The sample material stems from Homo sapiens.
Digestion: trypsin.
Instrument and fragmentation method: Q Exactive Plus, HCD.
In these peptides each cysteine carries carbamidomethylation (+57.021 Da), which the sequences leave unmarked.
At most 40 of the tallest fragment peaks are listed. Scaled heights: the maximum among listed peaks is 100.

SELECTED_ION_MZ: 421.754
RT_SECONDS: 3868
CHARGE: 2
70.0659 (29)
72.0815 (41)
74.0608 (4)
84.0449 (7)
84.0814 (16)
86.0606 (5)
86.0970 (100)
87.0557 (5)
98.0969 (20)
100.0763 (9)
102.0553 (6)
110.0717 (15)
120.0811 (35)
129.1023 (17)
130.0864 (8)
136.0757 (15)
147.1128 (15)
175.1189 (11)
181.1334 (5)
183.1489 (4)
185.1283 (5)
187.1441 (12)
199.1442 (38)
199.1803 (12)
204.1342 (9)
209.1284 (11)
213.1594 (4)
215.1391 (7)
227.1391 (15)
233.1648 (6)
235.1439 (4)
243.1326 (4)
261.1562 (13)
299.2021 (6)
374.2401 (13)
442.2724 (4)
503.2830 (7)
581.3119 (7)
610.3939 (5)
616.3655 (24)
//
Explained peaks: 147.1128 y1 +K; 204.1342 y2 +G; 261.1562 y3 +G; 374.2401 y4 +L; 503.2830 y5 +E; 616.3655 y6 +L; 227.1391 b2 +[+26.0157]-VT; 129.1023 y1-H2O; 130.0864 y1-NH3; 209.1284 b2-H2O; 98.0969 a1; 199.1442 a2; 187.1441 int. TL-CO; 215.1391 int. TL; 243.1326 int. LE; 72.0815 Imm-V; 74.0608 Imm-T; 84.0449 Imm-E-H2O; 84.0814 Imm-K-NH3; 86.0970 Imm-L/I; 102.0553 Imm-E
Assignment: [+26.0157]-VTLELGGK
Confidence: strong
Cleavages seen: 6 of 7
Order not fixed by the main ion series: V1-T2